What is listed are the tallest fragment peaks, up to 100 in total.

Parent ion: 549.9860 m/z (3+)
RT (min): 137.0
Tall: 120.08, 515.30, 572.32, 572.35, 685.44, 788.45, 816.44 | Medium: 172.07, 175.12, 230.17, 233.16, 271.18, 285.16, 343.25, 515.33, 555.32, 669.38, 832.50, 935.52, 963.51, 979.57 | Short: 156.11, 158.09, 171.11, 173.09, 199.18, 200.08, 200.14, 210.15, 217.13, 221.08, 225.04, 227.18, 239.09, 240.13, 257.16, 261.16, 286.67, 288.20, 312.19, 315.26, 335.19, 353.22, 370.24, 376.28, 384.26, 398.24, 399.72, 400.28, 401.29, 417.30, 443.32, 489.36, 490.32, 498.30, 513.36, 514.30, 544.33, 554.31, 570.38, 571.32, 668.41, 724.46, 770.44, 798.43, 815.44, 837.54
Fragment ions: 120.08 immonium F, 158.09 y1-17, 171.11 internal IG, 172.07 internal GN, 175.12 y1, 199.18 internal LL-28, 227.18 internal LL, 230.17 intact tag, 233.16 internal FI-28, 261.16 internal FI, 271.18 y2-17, 285.16 internal IGN, 288.20 y2, 315.26 a1, 343.25 b1, 384.26 y3-17, 398.24 internal IGNL, 400.28 b2, 401.29 y3, 498.30 y4-17, 515.30 b3, 515.33 y4, 544.33 a4, 554.31 b4-18, 555.32 y5-17, 572.32 b4, 572.35 y5, 668.41 y6-17, 669.38 b5, 685.44 y6, 788.45 a6, 798.43 b6-18, 816.44 b6, 832.50 y7, 935.52 a7, 963.51 b7, 979.57 y8
ID: (tmt)-IGDGPFFIGNLLR, 99%
PTMs: a TMT 6/10/11-plex tag on the N-terminus
Molecular formula: C75[13C]4H123N18[15N]O19
Monoisotopic mass: 1646.9347 Da
From protein: E3 ubiquitin-protein ligase Ubr3 (Ubr3, Q9W3M3)
Residues: 1404-1416
Species: Drosophila melanogaster
Order not fixed by the main ion series: none

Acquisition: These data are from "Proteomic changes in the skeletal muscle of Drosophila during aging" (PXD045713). The sample was prepared from Drosophila melanogaster. The sample: run type: fraction series; strain: w1118; material: thorax (skeletal muscle), male; mixed conditions: age 1 week and 8 weeks; fraction: 15. Proteolytic enzyme: trypsin. Peptides were fragmented with HCD and the spectra were recorded on Orbitrap Fusion.